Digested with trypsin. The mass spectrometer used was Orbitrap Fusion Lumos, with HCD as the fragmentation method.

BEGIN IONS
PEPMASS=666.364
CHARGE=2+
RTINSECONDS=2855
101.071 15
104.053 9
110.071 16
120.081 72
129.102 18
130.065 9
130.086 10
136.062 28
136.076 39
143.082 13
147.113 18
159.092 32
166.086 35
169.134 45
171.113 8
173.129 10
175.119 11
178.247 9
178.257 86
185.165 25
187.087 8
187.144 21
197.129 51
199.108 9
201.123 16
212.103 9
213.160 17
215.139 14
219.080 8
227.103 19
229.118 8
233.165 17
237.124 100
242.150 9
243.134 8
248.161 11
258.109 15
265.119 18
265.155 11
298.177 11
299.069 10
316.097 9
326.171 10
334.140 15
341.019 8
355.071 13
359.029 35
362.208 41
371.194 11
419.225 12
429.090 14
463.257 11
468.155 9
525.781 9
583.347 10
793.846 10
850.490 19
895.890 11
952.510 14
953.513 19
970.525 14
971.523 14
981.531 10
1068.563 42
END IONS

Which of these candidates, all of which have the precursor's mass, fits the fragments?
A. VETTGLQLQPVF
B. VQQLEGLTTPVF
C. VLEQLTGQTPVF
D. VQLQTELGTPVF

Select C (VLEQLTGQTPVF).

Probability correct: 99%
Ion assignments: [(120.081, "immonium F"), (362.208, "y3"), (166.086, "y1"), (185.165, "a2"), (213.160, "b2"), (101.071, "immonium Q"), (971.523, "b9 isotope"), (952.510, "b9-H2O"), (970.525, "b9"), (265.155, "y2"), (371.194, "internal-LEQ"), (463.257, "y4"), (298.177, "internal-TPV"), (583.347, "b5")]